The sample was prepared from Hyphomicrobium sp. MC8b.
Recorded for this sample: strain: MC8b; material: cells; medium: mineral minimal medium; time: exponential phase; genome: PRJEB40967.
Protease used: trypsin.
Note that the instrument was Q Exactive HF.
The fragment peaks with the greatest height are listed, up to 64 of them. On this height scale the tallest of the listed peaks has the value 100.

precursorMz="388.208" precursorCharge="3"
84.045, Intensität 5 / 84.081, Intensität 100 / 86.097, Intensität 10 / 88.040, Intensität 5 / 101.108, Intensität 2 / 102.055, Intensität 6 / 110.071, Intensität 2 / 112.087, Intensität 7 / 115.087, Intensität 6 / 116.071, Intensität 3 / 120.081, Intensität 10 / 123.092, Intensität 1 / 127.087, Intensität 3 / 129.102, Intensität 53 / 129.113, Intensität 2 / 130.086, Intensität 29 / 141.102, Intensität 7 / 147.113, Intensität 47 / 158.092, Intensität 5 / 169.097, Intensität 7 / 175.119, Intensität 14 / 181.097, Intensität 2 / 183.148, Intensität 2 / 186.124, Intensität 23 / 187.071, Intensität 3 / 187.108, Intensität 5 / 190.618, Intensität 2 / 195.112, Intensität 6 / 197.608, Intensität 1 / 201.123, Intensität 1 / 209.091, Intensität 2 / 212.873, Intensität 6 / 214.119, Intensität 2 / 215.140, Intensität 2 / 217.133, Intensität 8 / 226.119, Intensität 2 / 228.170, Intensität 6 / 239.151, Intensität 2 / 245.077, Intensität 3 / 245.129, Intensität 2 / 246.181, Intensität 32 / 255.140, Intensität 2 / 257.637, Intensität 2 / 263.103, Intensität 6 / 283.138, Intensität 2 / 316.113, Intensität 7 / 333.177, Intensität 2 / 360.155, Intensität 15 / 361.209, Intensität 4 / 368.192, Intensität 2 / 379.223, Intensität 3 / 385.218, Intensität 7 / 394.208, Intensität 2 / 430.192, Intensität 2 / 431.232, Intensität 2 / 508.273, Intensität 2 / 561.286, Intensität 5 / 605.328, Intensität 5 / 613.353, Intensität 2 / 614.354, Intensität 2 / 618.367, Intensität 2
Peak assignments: 84.08 = K-NH3 immonium; 129.10 = y1-H2O; 147.11 = y1; 246.18 = y2; 130.09 = y1-NH3; 186.12 = b2; 360.16 = internal PFD; 120.08 = F immonium; 169.10 = b2-NH3; 102.06 = E immonium; 228.17 = y2-H2O; 88.04 = D immonium; 605.33 = y5; 84.05 = E-H2O immonium; 361.21 = y3; 101.11 = a1; 508.27 = y4; 430.19 = internal GKDE
Call: KGKDEPFDVK (0.99)
Calculated mass: 1161.6030 Da; Intensity explained: 69%; Protein match: C-terminal processing peptidase-3. Serine peptidase. MEROPS family S41A (SAMN04488557_3628, A0A1I7NU60); Precursor neutral mass: 1161.602 Da; Residues whose order the peaks leave open: K1-G2, K3-E5